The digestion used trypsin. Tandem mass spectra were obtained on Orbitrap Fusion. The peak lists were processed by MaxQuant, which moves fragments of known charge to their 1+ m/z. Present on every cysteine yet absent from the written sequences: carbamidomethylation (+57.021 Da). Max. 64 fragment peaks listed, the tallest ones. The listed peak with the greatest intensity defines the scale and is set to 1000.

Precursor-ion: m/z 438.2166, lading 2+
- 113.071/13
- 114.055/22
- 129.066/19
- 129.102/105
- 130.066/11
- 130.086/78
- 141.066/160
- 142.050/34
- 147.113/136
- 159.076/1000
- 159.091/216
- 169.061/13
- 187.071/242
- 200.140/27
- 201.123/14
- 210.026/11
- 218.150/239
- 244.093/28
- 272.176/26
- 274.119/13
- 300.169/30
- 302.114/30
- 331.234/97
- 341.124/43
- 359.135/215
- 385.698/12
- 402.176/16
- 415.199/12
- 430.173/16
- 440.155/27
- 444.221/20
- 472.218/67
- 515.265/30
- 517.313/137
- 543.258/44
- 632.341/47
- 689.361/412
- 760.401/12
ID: DAGDWLAK
Certainty: 0.99
Modifications: none
Explained intensity: 88%
Bonds covered: 7 of 7
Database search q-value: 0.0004
Observed mass: 874.419 Da
Order not fixed by the main ion series: none
Labelled peaks:
147.11 → y1
218.15 → y2
331.23 → y3
517.31 → y4
632.34 → y5
689.36 → y6
760.40 → y7
187.07 → b2
244.09 → b3
129.10 → y1-H2O
130.09 → y1-NH3
200.14 → y2-H2O
201.12 → y2-NH3
169.06 → b2-H2O
159.08 → a2
129.07 → internal AG
272.18 → internal WL-CO
274.12 → internal DW-CO
300.17 → internal WL
302.11 → internal DW
359.14 → internal GDW
415.20 → internal DWL
430.17 → internal AGDW
472.22 → internal GDWL
159.09 → imm. W